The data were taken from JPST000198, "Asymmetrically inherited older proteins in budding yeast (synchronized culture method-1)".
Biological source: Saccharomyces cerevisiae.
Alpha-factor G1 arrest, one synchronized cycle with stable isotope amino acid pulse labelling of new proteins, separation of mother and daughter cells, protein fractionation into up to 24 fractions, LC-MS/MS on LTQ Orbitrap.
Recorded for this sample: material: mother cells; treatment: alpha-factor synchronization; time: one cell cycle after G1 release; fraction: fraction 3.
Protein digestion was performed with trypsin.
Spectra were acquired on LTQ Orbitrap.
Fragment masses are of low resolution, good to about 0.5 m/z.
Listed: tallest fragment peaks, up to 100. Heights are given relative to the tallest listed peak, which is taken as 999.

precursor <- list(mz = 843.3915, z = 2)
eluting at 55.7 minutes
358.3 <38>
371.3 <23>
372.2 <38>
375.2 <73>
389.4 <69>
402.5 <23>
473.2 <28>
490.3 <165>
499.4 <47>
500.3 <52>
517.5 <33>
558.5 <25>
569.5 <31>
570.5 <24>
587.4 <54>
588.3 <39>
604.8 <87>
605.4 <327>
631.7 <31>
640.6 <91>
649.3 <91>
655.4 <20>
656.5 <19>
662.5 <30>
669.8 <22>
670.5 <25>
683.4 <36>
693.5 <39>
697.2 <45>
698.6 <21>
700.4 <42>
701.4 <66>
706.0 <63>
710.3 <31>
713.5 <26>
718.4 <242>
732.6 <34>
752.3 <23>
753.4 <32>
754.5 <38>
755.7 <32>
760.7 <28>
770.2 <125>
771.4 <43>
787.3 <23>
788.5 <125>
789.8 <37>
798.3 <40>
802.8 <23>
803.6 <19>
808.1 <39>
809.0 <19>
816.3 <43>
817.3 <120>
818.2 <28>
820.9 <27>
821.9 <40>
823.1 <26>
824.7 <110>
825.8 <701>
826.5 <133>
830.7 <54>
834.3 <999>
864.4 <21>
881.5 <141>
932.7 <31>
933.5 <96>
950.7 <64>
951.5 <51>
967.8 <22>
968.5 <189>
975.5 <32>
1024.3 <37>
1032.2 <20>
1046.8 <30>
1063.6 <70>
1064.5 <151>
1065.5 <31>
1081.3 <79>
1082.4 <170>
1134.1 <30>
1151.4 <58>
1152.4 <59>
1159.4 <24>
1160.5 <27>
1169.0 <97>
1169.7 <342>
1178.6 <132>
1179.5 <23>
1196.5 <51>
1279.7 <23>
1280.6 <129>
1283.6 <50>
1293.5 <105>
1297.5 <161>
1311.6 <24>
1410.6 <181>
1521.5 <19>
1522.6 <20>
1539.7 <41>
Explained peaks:
375.2	y3 +NNK
490.3	y4 +D
605.4	y5 +D
881.5	y7 +YI
1082.4	y9 +NS
1169.7	y10 +S
1297.5	y11 +Q
649.3	y11^2
1410.6	y12 +I
389.4	b3 +QFI
517.5	b4 +Q
1196.5	b10
1311.6	b11 +D
358.3	y3-NH3
473.2	y4-NH3
864.4	y7-NH3
1280.6	y11-NH3
640.6	y11-H2O^2
371.3	b3-H2O
372.2	b3-NH3
499.4	b4-H2O
500.3	b4-NH3
788.5	b7-NH3
1063.6	b9-H2O
1178.6	b10-H2O
1293.5	b11-H2O
718.4	y6 or b6
968.5	y8 or b8
1064.5	b9-NH3 or y9-H2O
834.3	precursor-H2O^2
Candidate: QFIQSNSYIDDNNK
Reliability: 0.99
Runners-up: none in contention
Elemental formula: C72H108N20O27
Monoisotopic mass: 1684.7693 Da
Mass error: -0.5 ppm
Matched intensity: 54%
Bonds covered: 8 of 13
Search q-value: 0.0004
Species: Saccharomyces cerevisiae
Neutral mass: 1684.768 Da
Stretches of unproven order: Q1-F2, N6-S7, Y8-I9, N12-K14